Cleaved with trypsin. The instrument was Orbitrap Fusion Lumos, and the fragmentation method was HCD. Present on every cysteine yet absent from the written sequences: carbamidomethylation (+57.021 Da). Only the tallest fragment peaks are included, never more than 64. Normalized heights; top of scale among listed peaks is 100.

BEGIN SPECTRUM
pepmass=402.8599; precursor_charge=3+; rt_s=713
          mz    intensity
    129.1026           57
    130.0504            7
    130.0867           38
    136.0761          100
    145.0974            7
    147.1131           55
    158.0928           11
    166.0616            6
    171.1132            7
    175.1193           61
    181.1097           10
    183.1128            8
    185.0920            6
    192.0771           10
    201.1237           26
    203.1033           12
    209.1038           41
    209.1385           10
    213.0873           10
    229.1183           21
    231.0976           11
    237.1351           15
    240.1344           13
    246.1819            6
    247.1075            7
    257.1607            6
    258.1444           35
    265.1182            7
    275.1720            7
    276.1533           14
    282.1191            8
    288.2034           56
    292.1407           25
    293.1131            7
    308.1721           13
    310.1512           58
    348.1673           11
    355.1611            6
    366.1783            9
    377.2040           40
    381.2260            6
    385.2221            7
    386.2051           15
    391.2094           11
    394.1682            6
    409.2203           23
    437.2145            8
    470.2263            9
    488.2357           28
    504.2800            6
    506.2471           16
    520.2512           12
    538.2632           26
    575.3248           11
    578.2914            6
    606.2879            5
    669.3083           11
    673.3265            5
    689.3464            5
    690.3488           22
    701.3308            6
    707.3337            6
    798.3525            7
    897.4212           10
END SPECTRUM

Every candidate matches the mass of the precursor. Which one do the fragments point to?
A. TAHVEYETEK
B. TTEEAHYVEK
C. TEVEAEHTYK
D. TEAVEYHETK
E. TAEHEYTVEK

A
Matches (b and y ions) = 11 for A, 3 for B, 2 for C, 3 for D and 2 for E.

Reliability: 99%
Annotated peaks: imm Y at 136.0761; b3 at 310.1512; y1-H2O at 129.1026; y1 at 147.1131; int(AH) at 209.1038; y3 at 377.2040; y1-NH3 at 130.0867; y2-H2O at 258.1444; y4-H2O at 488.2357; int(VE-CO) at 201.1237; b5 at 538.2632; b3-H2O at 292.1407; b4 at 409.2203; int(VE) at 229.1183; y4 at 506.2471; int(HV) at 237.1351; y2 at 276.1533; int(AHV) at 308.1721; int(ET-CO) at 203.1033; b5-H2O at 520.2512; y5 at 669.3083; int(HVE-H2O) at 348.1673; b4-H2O at 391.2094; int(ET) at 231.0976; y7 at 897.4212; int(HV-CO) at 209.1385; int(ET-H2O) at 213.0873; int(AH-CO) at 181.1097; int(HVE) at 366.1783; int(AHVE) at 437.2145; int(EY) at 293.1131; a2 at 145.0974; int(EY-CO) at 265.1182; y6 at 798.3525; a4 at 381.2260; b6 at 701.3308